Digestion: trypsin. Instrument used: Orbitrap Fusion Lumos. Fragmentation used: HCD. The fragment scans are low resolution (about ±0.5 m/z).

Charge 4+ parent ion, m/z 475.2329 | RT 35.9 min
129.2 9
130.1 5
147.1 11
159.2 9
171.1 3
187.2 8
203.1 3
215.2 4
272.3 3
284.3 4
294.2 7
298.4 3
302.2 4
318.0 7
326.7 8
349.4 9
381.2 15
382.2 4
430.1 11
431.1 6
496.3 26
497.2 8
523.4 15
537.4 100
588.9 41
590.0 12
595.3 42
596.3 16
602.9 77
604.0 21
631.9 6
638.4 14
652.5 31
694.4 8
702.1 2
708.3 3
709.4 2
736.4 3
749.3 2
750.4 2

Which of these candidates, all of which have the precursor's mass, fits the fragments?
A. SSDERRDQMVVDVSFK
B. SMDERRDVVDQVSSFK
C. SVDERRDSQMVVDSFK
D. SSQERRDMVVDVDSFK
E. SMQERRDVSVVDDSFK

Select C (SVDERRDSQMVVDSFK). Matched b and y ions by option: 11 for A, 5 for B, 16 for C, 10 for D and 10 for E.

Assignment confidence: secure, 99%
Explained peaks: b9(2+) 537.4 | b10(2+) 602.9 | y5 595.3 | b11(2+) 652.5 | y4 496.3 | y5 iso1 596.3 | y3 381.2 | b7(2+) 430.1 | y1 147.1 | a2 159.2 | y1-H2O 129.2 | y4 iso1 497.2 | b2 187.2 | y6 694.4 | y2 294.2 | b3 302.2 | y3 iso1 382.2 | y5(2+) 298.4